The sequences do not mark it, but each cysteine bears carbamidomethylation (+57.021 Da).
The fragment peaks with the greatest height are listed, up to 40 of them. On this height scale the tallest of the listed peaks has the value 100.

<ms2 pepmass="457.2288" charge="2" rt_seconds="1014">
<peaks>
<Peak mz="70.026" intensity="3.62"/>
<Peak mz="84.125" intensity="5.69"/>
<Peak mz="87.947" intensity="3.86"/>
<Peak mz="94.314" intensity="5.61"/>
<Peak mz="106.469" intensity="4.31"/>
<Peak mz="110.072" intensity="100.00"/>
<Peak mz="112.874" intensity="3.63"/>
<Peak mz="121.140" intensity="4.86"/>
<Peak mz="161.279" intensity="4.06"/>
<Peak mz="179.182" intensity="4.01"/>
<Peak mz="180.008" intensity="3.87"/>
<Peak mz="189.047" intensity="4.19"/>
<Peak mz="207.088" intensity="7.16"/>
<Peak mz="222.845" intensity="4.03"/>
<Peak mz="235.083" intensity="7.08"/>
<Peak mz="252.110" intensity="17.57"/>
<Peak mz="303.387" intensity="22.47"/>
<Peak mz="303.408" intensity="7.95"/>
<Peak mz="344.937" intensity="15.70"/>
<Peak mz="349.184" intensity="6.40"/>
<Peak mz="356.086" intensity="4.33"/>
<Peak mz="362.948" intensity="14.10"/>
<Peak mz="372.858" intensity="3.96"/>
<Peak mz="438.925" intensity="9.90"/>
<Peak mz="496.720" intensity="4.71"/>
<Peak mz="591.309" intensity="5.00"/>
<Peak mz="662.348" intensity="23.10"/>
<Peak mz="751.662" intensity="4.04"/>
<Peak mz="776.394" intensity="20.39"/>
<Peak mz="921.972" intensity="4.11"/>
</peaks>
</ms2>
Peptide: HNALESSR
Match confidence: 0.98
Modified residues: none
Formula: C36H60N14O14
Mass error: +1.9 ppm
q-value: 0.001
Organism: Methanococcus maripaludis
Measured neutral mass: 912.443 Da
Assigned peaks: 349.184 y3+; 591.309 y5+; 662.348 y6+; 776.394 y7+; 252.110 b2+; 235.083 b2-NH3+; 110.072 imm(H)

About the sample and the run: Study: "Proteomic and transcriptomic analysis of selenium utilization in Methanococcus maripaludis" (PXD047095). In terms of species, the sample is from Methanococcus maripaludis. The study asks which genes and proteins of the methanogenic archaeon Methanococcus maripaludis respond to selenium supply. Five replicate cultures grown with selenite (culture 0) were serially passaged eight times in selenium-free medium (cultures 1 to 8), and the proteome and transcriptome of selenium-adequate and selenium-depleted cells were compared. Selenium sources and putative transporter mutants were further tested with a reporter strain. Sample details: strain: JJ (DSM 2067); genome: CP026606; material: cells; medium: McSe medium. Digestion protease: trypsin. Measured on Q Exactive (HCD).